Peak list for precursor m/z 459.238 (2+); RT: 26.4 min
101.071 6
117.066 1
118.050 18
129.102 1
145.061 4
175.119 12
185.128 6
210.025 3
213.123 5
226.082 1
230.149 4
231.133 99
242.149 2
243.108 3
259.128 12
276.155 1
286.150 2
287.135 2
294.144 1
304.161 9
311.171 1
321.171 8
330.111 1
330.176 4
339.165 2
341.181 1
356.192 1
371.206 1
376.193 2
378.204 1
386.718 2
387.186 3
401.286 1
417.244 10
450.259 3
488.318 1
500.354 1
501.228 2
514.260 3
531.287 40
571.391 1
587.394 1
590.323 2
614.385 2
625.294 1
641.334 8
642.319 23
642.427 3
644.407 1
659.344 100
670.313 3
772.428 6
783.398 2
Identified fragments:
175.119 y1 +R
304.161 y2 +E
417.244 y3 +L
531.287 y4 +N
387.186 b4
501.228 b5 +N
286.150 y2-H2O
287.135 y2-NH3
514.260 y4-NH3
642.319 y5-H2O
230.149 a3
Rank 1: GLSENLER (0.65)
Precursor neutral mass: 916.461 Da

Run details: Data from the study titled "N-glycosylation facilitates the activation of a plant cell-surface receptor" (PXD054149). Material from Arabidopsis thaliana was analysed. Sample conditions: material: seedlings, MIK2-HA gel band; genotype: 35S::MIK2-HA overexpression; time: 2 weeks; medium: 1/2 MS plates; extract: anti-HA immunoprecipitation, in-gel trypsin digest. Digestion was done with trypsin. Instrument = Orbitrap Fusion Lumos; fragmentation = HCD.